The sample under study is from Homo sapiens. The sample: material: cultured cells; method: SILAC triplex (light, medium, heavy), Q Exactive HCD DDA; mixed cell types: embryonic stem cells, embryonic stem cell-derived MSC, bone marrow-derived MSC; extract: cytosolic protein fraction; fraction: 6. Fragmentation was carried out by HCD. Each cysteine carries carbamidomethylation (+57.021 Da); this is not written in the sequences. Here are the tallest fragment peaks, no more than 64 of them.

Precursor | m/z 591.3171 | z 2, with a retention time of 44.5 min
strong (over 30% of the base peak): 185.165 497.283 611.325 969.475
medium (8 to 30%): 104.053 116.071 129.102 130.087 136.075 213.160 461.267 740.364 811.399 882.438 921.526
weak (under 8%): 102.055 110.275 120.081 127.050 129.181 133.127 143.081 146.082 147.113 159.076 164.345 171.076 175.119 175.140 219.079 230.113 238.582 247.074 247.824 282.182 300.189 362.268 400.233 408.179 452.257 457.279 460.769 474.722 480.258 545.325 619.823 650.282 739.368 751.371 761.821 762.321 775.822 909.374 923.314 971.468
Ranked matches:
  LVSAAENPPQR [0.99]
Calculated monoisotopic mass: 1180.6200 Da; Precursor neutral mass: 1180.620 Da; Order not fixed by the main ion series: L1-V2, P9-Q10
Annotation: 102.06 (imm. E), 143.08 (internal-AA), 159.08 (internal-SA), 175.12 (y_1), 185.17 (a_2), 213.16 (b_2), 230.11 (internal-SAA), 282.18 (b_3-H2O), 300.19 (b_3), 400.23 (y_3), 480.26 (y_4-NH3), 497.28 (y_4), 611.33 (y_5), 740.36 (y_6), 811.40 (y_7), 882.44 (y_8), 969.48 (y_9)